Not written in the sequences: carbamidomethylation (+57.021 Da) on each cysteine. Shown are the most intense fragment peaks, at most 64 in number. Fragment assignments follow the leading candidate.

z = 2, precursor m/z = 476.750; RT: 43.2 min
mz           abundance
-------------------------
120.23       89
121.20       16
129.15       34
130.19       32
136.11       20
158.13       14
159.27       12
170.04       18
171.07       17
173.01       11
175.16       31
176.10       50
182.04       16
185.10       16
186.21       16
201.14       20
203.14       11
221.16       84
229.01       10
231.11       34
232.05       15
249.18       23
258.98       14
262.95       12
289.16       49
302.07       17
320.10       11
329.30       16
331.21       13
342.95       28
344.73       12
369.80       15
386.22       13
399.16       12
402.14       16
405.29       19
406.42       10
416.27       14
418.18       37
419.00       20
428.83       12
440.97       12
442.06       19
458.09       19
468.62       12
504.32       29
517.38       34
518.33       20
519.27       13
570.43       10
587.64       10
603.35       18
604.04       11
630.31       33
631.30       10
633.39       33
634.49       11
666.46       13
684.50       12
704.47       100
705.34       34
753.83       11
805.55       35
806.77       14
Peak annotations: 175.16 is y1; 405.29 is y3; 504.32 is y4; 633.39 is y5; 704.47 is y6; 805.55 is y7; 249.18 is b2; 320.10 is b3; 158.13 is y1-NH3; 231.11 is b2-H2O; 221.16 is a2; 634.49 is y5 M+1; 705.34 is y6 M+1
Peptide call: FTAEVMVR, confident
Mods: none | Elemental formula: C42H69N11O12S | Calculated mass: 951.4848 Da | Explained intensity: 32% | Bonds covered: 6 of 7 | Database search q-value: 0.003 | Precursor neutral mass: 951.485 Da

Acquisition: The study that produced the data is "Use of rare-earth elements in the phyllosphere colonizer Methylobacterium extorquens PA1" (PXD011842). Sample from Methylorubrum extorquens PA1. The sample: strain: PA1; material: bacterial cells. The protease here was trypsin. Fragment spectra were generated by HCD and measured on Orbitrap Fusion. Expect fragment mass errors of up to 0.5 m/z.